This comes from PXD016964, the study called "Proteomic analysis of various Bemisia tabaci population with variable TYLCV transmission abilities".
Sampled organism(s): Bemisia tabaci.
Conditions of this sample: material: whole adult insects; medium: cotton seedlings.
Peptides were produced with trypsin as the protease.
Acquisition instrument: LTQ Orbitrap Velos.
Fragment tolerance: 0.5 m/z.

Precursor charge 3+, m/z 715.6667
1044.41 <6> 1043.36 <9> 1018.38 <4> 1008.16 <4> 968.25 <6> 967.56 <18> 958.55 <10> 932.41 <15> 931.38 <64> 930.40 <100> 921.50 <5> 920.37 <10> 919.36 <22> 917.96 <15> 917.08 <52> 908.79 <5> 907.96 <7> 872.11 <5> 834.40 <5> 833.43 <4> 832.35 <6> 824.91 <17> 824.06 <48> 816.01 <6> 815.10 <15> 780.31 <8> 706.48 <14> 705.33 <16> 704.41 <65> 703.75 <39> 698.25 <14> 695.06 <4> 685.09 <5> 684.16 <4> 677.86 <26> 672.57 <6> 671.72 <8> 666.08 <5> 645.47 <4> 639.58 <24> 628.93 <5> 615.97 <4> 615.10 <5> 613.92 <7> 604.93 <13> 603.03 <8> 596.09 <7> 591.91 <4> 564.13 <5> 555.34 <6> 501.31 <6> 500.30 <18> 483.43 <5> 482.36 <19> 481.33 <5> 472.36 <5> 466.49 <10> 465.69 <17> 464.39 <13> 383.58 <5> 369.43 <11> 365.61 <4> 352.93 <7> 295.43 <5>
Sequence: NPTWSTSDHTVSQPMMVAR 0.99
PTMs: none; Bond coverage: 9 of 18; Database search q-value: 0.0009; Protein match: Pumilio (BEMITA_LOCUS11809, A0A9P0G4R6); Protein positions: 189-207; Organism: Bemisia tabaci; Precursor neutral mass: 2143.978 Da; Order not shown by the fragments: N1-P2, T6-D8, H9-T10, P14-R19
Marked peaks:
m/z 604.93: b11-H2O²⁺
m/z 613.92: b11²⁺
m/z 628.93: y11²⁺
m/z 704.41: y6
m/z 705.33: y6 iso1
m/z 780.31: y14²⁺
m/z 824.06: y15²⁺
m/z 832.35: y7
m/z 833.43: y7 iso1
m/z 917.08: y16²⁺
m/z 919.36: y8
m/z 920.37: y8 iso1
m/z 958.55: y17-H2O²⁺
m/z 967.56: y17²⁺
m/z 1018.38: y9